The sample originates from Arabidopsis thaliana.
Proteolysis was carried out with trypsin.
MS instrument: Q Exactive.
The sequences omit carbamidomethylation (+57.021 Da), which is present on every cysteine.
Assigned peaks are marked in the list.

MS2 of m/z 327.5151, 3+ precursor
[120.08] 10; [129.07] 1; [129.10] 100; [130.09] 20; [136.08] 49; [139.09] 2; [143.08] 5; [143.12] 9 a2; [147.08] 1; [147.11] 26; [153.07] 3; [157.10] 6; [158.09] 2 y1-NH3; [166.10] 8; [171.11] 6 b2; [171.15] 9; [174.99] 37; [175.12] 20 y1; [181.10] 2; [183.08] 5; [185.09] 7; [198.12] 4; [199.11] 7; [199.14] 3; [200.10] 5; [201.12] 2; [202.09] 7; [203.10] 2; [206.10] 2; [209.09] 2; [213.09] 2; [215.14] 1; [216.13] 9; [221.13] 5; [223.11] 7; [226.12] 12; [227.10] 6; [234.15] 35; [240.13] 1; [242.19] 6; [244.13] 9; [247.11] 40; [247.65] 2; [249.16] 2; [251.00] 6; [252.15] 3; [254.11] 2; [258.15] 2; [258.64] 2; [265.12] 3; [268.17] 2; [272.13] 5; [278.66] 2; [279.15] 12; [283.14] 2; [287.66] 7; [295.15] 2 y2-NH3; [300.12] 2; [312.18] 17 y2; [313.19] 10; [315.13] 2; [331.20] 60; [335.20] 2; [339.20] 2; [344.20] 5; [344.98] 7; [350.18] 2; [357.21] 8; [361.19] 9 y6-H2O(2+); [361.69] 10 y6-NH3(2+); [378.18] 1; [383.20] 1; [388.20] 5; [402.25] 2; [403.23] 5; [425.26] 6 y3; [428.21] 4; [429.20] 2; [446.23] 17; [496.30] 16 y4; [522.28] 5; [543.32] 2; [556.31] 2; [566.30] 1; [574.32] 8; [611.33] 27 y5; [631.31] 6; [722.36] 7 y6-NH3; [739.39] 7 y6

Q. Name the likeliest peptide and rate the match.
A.
- VAAQDAIHR, probability 99%

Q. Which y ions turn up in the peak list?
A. y1, y2, y3, y4, y5 and y6.

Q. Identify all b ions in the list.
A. b2.